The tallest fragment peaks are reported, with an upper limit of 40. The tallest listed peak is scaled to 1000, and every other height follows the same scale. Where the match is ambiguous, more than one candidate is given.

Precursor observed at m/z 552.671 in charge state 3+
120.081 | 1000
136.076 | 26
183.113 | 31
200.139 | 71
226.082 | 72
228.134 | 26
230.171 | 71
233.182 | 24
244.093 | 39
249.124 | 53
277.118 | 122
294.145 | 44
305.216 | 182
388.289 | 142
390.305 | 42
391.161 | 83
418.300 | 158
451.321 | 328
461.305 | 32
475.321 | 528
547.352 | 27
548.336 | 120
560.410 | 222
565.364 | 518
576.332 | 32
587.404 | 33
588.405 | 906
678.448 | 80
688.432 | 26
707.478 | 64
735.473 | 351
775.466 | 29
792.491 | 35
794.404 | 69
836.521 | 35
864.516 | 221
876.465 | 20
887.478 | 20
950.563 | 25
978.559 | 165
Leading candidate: (+304.21)-LGIFENLNK(+304.21)
Confidence: very high, 99%
Competing matches: none
Explained intensity: 91% | Bond coverage: 8 of 8 | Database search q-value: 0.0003 | Taxon: Homo sapiens
Labelled peaks: imm F (120.081), b3 (588.405), b2 (475.321), y2 (565.364), b4 (735.473), y1 (451.321), a3 (560.410), b5 (864.516), intact tag (305.216), b6 (978.559), b1 (418.300), FE internal (277.118), y2-NH3 (548.336), FEN internal (391.161), y3 (678.448), EN-H2O internal (226.082), NL-CO internal (200.139), a4 (707.478), FE-CO internal (249.124), a1 (390.305), EN internal (244.093), y4 (792.491), a5 (836.521), y4-NH3 (775.466), y2-H2O (547.352), NL internal (228.134), a6 (950.563)

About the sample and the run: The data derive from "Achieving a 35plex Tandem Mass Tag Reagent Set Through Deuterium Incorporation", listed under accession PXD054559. The sample was obtained from Homo sapiens. Digested with trypsin. Fragmentation type: HCD.